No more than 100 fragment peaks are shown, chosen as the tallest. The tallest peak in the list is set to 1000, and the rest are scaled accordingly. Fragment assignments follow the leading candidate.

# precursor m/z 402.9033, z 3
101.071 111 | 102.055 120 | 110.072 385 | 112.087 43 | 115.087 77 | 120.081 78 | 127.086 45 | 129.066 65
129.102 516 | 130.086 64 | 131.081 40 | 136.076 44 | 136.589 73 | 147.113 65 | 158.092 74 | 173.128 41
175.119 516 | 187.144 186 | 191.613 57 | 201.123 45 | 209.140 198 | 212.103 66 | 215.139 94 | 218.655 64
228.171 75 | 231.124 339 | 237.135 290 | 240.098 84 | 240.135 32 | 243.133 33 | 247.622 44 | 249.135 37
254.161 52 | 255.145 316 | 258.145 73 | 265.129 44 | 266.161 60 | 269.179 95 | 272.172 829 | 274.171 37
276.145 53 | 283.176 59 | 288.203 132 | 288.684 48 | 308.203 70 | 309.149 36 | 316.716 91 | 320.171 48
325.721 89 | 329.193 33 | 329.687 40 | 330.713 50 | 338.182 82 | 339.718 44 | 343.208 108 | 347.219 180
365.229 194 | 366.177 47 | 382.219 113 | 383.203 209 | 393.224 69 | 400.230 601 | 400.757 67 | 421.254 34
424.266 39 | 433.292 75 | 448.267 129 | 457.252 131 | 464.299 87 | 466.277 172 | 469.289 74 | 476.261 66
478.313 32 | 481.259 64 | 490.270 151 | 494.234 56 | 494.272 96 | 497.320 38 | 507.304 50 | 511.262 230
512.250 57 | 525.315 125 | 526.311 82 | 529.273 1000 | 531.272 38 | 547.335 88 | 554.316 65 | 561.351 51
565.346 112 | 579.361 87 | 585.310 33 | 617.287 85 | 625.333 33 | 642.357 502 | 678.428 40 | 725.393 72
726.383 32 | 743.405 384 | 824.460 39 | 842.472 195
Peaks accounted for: 175.119 y(1); 272.172 y(2); 136.589 y(2)(2+); 400.230 y(3); 529.273 y(4); 642.357 y(5); 743.405 y(6); 842.472 y(7); 490.270 y(8)(2+); 554.316 y(9)(2+); 228.171 b(2); 365.229 b(3); 464.299 b(4); 565.346 b(5); 283.176 b(5)(2+); 678.428 b(6); 339.718 b(6)(2+); 158.092 y(1)-17; 254.161 y(2)-18; 255.145 y(2)-17; 382.219 y(3)-18; 383.203 y(3)-17; 511.262 y(4)-18; 512.250 y(4)-17; 625.333 y(5)-17; 725.393 y(6)-18; 726.383 y(6)-17; 824.460 y(7)-18; 347.219 b(3)-18; 547.335 b(5)-18; 274.171 b(5)-18(2+); 330.713 b(6)-18(2+); 173.128 internal VT-28; 187.144 internal TL-28; 201.123 internal VT; 209.140 internal HV-28; 215.139 internal TL; 237.135 internal HV; 243.133 internal LE; 266.161 internal KH; 320.171 internal HVT-18; 338.182 internal HVT; 466.277 internal KHVT; 101.071 Imm-Q; 102.055 Imm-E; 110.072 Imm-H; 112.087 Imm-R-17
Sequence: VKHVTLEQPR
Confidence: 0.99
Calculated mass: 1205.6881 Da | Bond coverage: 9 of 9 | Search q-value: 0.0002 | Observed mass: 1205.688 Da | Residues the ladder does not order: none

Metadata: Proteins were cut into peptides with trypsin. MS instrument: Q Exactive HF-X.